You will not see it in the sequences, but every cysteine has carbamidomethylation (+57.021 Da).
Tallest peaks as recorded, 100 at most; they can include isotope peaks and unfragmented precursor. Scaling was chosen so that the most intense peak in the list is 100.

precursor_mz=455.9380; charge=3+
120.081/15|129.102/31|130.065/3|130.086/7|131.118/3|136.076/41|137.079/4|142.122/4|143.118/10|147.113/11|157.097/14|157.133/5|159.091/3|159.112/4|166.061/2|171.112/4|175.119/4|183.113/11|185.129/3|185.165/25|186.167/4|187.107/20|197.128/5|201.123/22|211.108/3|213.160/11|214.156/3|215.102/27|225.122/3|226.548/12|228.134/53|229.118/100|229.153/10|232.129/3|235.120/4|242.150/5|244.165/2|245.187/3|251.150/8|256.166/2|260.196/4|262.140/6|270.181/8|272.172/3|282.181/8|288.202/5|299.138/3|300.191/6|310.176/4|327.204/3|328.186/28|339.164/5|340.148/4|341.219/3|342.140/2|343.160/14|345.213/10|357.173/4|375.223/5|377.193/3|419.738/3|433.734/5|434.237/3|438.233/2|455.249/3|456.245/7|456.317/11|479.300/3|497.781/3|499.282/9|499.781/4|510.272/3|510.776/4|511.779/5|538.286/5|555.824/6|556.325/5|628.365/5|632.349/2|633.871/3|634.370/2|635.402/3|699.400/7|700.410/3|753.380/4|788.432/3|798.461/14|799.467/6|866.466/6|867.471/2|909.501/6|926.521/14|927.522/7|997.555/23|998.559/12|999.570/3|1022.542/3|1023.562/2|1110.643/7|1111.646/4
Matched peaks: 245.187 (y2 +LL), 479.300 (y4 +PH), 635.402 (y5 +R), 798.461 (y6 +Y), 926.521 (y7 +Q), 997.555 (y8 +A), 499.282 (y8++), 1110.643 (y9 +L), 555.824 (y9++), 633.871 (y11++ +GV), 157.097 (b2 +VG), 256.166 (b3 +V), 909.501 (y7-NH3), 129.102 (a2), 270.181 (int(GVL)), 341.219 (int(GVLA)), 136.076 (imm. Y), 137.079 (imm. Y 13C), 499.781 (y8++ 13C), 556.325 (y9++ 13C), 634.370 (y11++ 13C), 799.467 (y6 13C), 927.522 (y7 13C), 998.559 (y8 13C), 999.570 (y8 13C2), 1111.646 (y9 13C)
Rank 1: VGVLAQYRPHLL
Confidence: very strong
Modified residues: none
Calculated monoisotopic mass: 1364.7929 Da
Explained intensity: 28%
Protein match: Glucose-1-phosphate adenylyltransferase (glgC, H9U9N4)
Peptide ends: one end was not made by the enzyme

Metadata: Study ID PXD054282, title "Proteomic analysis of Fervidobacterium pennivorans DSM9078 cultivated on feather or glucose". The origin of the sample is Fervidobacterium pennivorans DSM 9078. The digest was prepared with trypsin. Which instrument? Orbitrap Exploris 480.